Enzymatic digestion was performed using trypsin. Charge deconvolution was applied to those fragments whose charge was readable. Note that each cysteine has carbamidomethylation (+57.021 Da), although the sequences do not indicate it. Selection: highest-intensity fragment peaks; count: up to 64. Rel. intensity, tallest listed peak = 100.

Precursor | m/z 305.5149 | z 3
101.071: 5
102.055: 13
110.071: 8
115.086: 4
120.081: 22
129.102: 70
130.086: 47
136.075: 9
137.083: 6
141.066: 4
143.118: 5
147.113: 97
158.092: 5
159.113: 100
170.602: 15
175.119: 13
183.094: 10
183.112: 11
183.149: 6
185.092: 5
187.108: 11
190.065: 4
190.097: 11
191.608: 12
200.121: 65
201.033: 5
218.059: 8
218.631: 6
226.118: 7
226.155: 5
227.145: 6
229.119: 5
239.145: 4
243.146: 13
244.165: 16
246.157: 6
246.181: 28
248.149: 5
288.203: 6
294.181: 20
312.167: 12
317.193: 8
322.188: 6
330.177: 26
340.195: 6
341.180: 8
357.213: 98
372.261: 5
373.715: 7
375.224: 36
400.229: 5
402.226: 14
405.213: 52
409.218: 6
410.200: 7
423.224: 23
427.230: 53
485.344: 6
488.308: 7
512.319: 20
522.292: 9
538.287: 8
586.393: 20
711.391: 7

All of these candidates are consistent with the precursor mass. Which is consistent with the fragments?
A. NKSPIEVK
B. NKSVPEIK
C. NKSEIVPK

A

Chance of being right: 99%
Identified fragments:
102.055	E immonium
129.102	y1-18
130.086	y1-17
147.113	y1
226.118	b2-17
243.146	b2
246.181	y2
312.167	b3-18
330.177	b3
357.213	y3-18
375.224	y3
409.218	b4-18
410.200	b4-17
427.230	b4
488.308	y4